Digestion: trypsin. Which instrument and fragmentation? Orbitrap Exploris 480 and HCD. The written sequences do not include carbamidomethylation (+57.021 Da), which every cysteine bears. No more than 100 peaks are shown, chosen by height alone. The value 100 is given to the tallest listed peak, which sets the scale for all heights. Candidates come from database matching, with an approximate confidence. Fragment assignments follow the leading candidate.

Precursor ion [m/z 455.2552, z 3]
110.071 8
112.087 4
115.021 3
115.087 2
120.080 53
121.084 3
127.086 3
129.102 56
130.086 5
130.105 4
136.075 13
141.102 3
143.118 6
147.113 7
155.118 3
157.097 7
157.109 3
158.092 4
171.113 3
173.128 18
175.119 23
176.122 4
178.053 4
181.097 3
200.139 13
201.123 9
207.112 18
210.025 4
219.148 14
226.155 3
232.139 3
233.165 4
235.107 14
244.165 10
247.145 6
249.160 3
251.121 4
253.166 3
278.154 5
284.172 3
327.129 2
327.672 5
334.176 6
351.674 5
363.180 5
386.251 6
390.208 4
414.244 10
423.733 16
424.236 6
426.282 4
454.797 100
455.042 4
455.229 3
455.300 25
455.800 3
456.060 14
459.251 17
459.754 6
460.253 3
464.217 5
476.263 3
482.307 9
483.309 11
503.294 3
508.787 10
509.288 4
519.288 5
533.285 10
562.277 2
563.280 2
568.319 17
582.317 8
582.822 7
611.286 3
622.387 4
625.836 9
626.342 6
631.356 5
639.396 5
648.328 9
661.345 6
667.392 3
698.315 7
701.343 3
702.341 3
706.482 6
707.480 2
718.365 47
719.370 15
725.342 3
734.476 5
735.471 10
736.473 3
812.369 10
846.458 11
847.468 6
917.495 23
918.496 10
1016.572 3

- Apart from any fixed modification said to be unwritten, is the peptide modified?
  Nope.

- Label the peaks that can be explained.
  m/z 175.119: y(1)
m/z 232.139: y(2)
m/z 363.180: y(3)
m/z 476.263: y(4)
m/z 533.285: y(5)
m/z 661.345: y(6)
m/z 718.365: y(7)
m/z 846.458: y(8)
m/z 423.733: y(8)++
m/z 917.495: y(9)
m/z 459.251: y(9)++
m/z 1016.572: y(10)
m/z 508.787: y(10)++
m/z 582.317: y(11)++
m/z 625.836: y(12)++
m/z 201.123: b(2)
m/z 157.109: y(1)-H2O
m/z 158.092: y(1)-NH3
m/z 701.343: y(7)-NH3
m/z 173.128: a(2)
m/z 334.176: int. SFV
m/z 112.087: imm. R-NH3
m/z 120.080: imm. F
m/z 121.084: imm. F isotope
m/z 176.122: y(1) isotope
m/z 424.236: y(8)++ isotope
m/z 459.754: y(9)++ isotope
m/z 460.253: y(9)++ 2nd isotope
m/z 509.288: y(10)++ isotope
m/z 582.822: y(11)++ isotope
m/z 626.342: y(12)++ isotope
m/z 719.370: y(7) isotope
m/z 847.468: y(8) isotope
m/z 918.496: y(9) isotope

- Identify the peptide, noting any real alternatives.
  LSFVAKGQGLMGR
How sure: secure, 99%
Could also be: -

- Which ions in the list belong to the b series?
  b2.